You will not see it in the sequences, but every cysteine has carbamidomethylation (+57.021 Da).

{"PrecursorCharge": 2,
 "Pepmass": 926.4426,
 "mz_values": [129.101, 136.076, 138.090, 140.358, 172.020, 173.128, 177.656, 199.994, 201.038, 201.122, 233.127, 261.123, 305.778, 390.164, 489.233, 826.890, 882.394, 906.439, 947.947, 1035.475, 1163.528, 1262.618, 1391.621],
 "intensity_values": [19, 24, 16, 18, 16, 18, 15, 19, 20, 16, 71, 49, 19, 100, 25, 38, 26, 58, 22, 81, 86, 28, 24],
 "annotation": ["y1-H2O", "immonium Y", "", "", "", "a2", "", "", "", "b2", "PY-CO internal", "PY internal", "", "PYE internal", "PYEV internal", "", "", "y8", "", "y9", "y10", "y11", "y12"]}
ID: SLPYEVQEMNNDATLK (90%)
Calculated mass: 1850.8720 Da; Mass error: -0.7 ppm; Matched intensity: 74%; Bonds covered: 6 of 15; Source protein: Carboxyl-terminal processing protease (SAMN05444388_101511, A0A1M5GQG6); Residues: 664-679; Protein's organism: Flavobacterium johnsoniae

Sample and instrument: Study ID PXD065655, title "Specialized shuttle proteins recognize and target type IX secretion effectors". Source organism: Flavobacterium johnsoniae. Recorded for this sample: strain: CJ1827 (streptomycin-resistant derivative of ATCC 17061); material: cell lysate; medium: Casitone Yeast Extract (CYE); extract: anti-GFP co-immunoprecipitation after DSSO cross-linking. Proteolysis: trypsin. The spectra were recorded on Q Exactive Plus. Peaks come from MaxQuant's processed lists, in which most multiply charged fragments are given as 1+.